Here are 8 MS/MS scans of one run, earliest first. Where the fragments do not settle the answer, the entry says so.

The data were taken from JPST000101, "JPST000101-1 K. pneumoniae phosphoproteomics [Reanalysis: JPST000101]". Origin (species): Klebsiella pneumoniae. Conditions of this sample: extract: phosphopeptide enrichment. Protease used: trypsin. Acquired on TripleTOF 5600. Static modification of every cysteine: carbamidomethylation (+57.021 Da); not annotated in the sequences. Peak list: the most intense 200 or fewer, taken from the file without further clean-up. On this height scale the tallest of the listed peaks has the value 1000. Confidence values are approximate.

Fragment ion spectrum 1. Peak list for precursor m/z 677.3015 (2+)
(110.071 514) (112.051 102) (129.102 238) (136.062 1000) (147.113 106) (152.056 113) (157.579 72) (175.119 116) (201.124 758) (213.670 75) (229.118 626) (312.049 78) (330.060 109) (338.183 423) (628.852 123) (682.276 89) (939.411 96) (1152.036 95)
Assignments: 175.12 -> y1+, 201.12 -> a2+, 229.12 -> b2+, 338.18 -> y2+, 682.28 -> y5+, 939.41 -> y8+
Candidates, best first: {"VEADGSINDDYR": 0.90}
Mods: none | Calculated monoisotopic mass: 1352.5844 Da | Backbone bonds with an ion: 5 of 11 | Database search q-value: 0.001 | Precursor neutral mass: 1352.588 Da

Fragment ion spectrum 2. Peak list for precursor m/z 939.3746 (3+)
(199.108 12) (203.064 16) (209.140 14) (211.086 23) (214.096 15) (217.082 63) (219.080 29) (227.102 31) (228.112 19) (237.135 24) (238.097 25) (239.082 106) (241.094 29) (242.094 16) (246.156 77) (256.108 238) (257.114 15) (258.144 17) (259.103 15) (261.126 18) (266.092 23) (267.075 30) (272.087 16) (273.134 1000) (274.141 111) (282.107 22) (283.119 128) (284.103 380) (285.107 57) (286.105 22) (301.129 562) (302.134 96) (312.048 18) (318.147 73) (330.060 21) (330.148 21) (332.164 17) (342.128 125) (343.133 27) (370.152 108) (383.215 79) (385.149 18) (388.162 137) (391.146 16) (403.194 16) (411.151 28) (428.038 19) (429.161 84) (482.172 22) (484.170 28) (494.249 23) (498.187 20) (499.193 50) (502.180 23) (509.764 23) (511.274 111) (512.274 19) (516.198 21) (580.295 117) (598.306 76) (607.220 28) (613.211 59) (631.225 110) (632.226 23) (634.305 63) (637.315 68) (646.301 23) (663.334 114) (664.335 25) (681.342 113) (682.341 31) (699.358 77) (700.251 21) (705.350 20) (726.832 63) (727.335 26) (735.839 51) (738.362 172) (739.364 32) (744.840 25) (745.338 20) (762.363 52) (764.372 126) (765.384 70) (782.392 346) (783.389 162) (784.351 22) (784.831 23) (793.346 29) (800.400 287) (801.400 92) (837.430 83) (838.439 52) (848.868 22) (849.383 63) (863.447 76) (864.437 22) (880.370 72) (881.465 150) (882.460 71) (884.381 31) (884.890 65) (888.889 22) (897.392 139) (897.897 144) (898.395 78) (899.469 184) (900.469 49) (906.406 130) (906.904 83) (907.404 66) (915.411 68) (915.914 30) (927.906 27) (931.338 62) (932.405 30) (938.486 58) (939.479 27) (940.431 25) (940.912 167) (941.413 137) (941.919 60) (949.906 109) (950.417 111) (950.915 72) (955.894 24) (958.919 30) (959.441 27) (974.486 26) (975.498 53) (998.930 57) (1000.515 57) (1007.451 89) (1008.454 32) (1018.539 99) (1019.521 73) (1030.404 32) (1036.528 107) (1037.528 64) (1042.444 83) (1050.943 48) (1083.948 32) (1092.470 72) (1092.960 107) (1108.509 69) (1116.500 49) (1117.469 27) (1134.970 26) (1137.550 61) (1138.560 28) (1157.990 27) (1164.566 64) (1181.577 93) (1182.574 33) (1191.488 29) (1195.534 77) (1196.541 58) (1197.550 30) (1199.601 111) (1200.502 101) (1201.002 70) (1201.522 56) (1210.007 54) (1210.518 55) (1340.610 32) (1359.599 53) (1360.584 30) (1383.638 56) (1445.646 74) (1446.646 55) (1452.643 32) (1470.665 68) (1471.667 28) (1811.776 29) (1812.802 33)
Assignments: 199.11 -> internal PE-CO, 209.14 -> internal HV-CO, 217.08 -> internal SE, 227.10 -> internal PE, 237.14 -> internal HV, 246.16 -> y2+, 273.13 -> a2+, 283.12 -> b2-H2O+, 284.10 -> b2-NH3+, 285.11 -> b2-NH3+ 13C, 301.13 -> b2+, 302.13 -> b2+ 13C, 342.13 -> internal PED, 343.13 -> internal PED 13C, 370.15 -> b3-H2O+, 383.22 -> y3+, 388.16 -> b3+, 391.15 -> internal TSDS, 429.16 -> internal DSPE, 494.25 -> y4-NH3+, 499.19 -> b4-H2O+, 509.76 -> y9-H2O++, 511.27 -> y4+, 512.27 -> y4+ 13C, 580.30 -> y5-H2O+, 598.31 -> y5+, 681.34 -> y6-H2O+, 682.34 -> y6-H2O+ 13C, 699.36 -> y6+, 735.84 -> y13-H3PO4++, 782.39 -> y7-H2O+, 783.39 -> y7-H2O+ 13C, 784.83 -> y13++, 793.35 -> y14-H3PO4++, 800.40 -> y7+, 801.40 -> y7+ 13C, 881.47 -> y8-H2O+, 899.47 -> y8+, 900.47 -> y8+ 13C, 906.41 -> y16-H3PO4++, 906.90 -> y16-H3PO4++ 13C, 907.40 -> y16-H3PO4++ 13C2, 1036.53 -> y9+, 1037.53 -> y9+ 13C, 1050.94 -> y19-H3PO4++, 1181.58 -> y10-H2O+, 1182.57 -> y10-H2O+ 13C, 1199.60 -> y10+, 1383.64 -> y12-H3PO4+, 1470.67 -> y13-H3PO4+, 1471.67 -> y13-H3PO4+ 13C
Candidates, best first: {"NWSETSDSPEDSS[Phospho]DYHVTTSQHAR": 0.70, "NWSETSDSPEDS[Phospho]SDYHVTTSQHAR": 0.15}
Precursor neutral mass: 2815.102 Da
Likely co-fragmented peptide: VAM[Oxidation]LSYSTGTSGAGSDVEK [z=2] - 318.15 -> b3+, 634.31 -> y6+, 762.36 -> y8+, 1108.51 -> y12+, 1445.65 -> y15+

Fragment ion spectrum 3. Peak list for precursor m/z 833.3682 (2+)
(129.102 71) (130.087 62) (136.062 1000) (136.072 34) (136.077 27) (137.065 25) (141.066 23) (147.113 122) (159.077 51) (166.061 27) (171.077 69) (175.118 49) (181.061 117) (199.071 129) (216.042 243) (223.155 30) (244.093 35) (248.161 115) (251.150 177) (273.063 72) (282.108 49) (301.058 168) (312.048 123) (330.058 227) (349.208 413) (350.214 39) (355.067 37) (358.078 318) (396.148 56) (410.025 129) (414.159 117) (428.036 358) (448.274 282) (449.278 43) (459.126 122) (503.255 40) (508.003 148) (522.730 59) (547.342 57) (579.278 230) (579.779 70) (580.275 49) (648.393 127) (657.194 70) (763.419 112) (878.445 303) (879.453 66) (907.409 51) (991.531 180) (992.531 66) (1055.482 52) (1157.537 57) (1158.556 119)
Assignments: 129.10 -> y1-H2O+, 130.09 -> y1-NH3+, 136.08 -> imm. Y, 147.11 -> y1+, 199.07 -> b2-H3PO4+, 248.16 -> y2+, 349.21 -> y3+, 350.21 -> y3+ 13C, 414.16 -> b5-H3PO4+, 448.27 -> y4+, 449.28 -> y4+ 13C, 547.34 -> y5+, 648.39 -> y6+, 657.19 -> b6-H2O+, 763.42 -> y7+, 878.45 -> y8+, 879.45 -> y8+ 13C, 991.53 -> y9+, 992.53 -> y9+ 13C
Candidates, best first: {"ES[Phospho]TGGYIDDTVVTTK": 0.45, "EST[Phospho]GGYIDDTVVTTK": 0.35, "ESTGGY[Phospho]IDDTVVTTK": 0.15}
Precursor neutral mass: 1664.722 Da

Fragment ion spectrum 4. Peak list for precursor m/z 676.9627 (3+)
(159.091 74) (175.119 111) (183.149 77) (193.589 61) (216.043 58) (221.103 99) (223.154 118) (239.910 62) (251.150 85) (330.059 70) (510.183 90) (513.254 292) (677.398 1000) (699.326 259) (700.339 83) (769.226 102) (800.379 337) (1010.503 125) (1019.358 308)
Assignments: 159.09 -> imm. W, 175.12 -> y1+, 216.04 -> imm. Y(ph), 223.15 -> a2+, 251.15 -> b2+, 510.18 -> b8++, 513.25 -> y4+, 699.33 -> y5+, 800.38 -> y6+, 1010.50 -> y8+, 1019.36 -> b8+
Candidates, best first: {"HIAHDY[Phospho]SDPLTWSHNR": 0.85, "HIAHDYS[Phospho]DPLTWSHNR": 0.05}
Mods: phosphorylation on Y6 | Calculated monoisotopic mass: 2027.8639 Da | Backbone bonds with an ion: 6 of 15 | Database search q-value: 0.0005 | Precursor neutral mass: 2027.866 Da

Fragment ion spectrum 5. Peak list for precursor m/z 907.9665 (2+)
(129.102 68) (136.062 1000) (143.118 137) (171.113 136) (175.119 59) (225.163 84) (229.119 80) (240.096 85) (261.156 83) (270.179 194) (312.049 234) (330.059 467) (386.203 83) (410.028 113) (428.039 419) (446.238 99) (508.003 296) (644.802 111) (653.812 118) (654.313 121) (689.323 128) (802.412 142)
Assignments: 129.10 -> y1-H2O+, 143.12 -> a2+, 171.11 -> b2+, 261.16 -> y2+, 270.18 -> b3+, 386.20 -> internal NSAL, 446.24 -> y4+, 689.32 -> y6+, 802.41 -> y7+
Candidates, best first: {"GLVEQTNSALLNENANK": 0.90}
Mods: none | Calculated monoisotopic mass: 1813.9170 Da | Backbone bonds with an ion: 6 of 16 | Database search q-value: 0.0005 | Precursor neutral mass: 1813.918 Da

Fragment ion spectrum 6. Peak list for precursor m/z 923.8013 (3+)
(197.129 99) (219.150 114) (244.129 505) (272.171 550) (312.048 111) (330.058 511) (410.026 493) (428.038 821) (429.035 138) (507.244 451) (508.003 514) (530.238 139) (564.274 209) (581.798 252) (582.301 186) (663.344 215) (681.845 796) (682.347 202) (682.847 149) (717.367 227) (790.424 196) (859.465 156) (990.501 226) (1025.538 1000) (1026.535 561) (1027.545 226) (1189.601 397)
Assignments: 507.24 -> y5+, 581.80 -> b10++, 582.30 -> b10++ 13C, 681.85 -> b12++, 682.35 -> b12++ 13C, 682.85 -> b12++ 13C2, 717.37 -> b13++, 790.42 -> y8+, 990.50 -> y10+, 1025.54 -> b9+, 1026.54 -> b9+ 13C, 1027.55 -> b9+ 13C2, 1189.60 -> y12+
Candidates, best first: {"NLRPETVSQHAEAFAQAEGLLGSSEK": 0.90}
Mods: none | Calculated monoisotopic mass: 2768.3729 Da | Backbone bonds with an ion: 8 of 25 | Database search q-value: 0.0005 | Precursor neutral mass: 2768.382 Da

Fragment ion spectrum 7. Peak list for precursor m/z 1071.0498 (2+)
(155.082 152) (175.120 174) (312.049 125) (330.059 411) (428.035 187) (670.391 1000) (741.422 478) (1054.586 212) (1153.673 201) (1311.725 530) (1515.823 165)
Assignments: 155.08 -> b2+, 175.12 -> y1+, 670.39 -> y6+, 741.42 -> y7+, 1054.59 -> y10+, 1153.67 -> y11+, 1311.73 -> y13+, 1515.82 -> y15+
Candidates, best first: {"GPLENDGFSAVEAIAPGVIER": 0.90}
Mods: none | Calculated monoisotopic mass: 2140.0800 Da | Backbone bonds with an ion: 8 of 20 | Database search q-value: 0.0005 | Precursor neutral mass: 2140.085 Da

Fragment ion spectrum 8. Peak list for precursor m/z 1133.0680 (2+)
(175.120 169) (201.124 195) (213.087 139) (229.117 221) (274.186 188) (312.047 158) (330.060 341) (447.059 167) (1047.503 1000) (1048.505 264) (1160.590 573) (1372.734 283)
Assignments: 175.12 -> y1+, 201.12 -> a2+, 229.12 -> b2+, 1047.50 -> y10+, 1048.51 -> y10+ 13C, 1160.59 -> y11+, 1372.73 -> y13+
Candidates, best first: {"DIESYDAVLVLGEDITQTGAR": 0.90}
Mods: none | Calculated monoisotopic mass: 2264.1172 Da | Backbone bonds with an ion: 5 of 20 | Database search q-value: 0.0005 | Precursor neutral mass: 2264.121 Da